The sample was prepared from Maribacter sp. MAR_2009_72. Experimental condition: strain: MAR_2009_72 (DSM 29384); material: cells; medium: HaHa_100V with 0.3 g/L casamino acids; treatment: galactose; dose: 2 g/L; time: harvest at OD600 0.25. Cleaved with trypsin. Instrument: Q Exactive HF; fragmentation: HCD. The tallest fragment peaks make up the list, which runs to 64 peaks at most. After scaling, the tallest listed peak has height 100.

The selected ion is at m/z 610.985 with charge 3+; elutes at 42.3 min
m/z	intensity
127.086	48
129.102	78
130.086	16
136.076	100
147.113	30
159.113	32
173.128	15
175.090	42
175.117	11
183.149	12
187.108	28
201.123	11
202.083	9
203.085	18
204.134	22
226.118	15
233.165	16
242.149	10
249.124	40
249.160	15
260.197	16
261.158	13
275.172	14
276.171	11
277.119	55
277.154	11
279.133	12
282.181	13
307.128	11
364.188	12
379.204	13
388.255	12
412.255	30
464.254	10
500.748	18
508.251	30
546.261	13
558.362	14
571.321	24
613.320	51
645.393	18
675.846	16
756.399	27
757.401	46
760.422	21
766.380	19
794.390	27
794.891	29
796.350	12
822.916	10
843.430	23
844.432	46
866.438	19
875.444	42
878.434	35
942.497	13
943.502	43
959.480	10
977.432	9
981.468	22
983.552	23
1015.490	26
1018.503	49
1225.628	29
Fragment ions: y(1)+ +K at 147.113; y(2)+ +G at 204.134; y(3)+ +A at 275.172; y(6)+ +PQA at 571.321; y(9)+ +GSY at 878.434; y(10)+ +H at 1015.490; y(10)++ at 508.251; y(12)+ +PI at 1225.628; y(12)++ at 613.320; y(14)++ +YE[Methyl] at 766.380; y(15)++ +L at 822.916; y(16)++ +S at 866.438; b(2)+ +VS at 187.108; y(1)-H2O+ at 129.102; y(1)-NH3+ at 130.086; y(13)-H2O++ at 675.846; b(3)-H2O+ at 282.181; a(2)+ at 159.113; internal SLY at 364.188; imm(Y) at 136.076
Ranking: {"VSLYE[Methyl]PIHGSYPQAAGK": "probable"}
Modified residues: methylation on E5; Backbone bonds with an ion: 10 of 16; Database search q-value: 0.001; Neutral mass: 1829.933 Da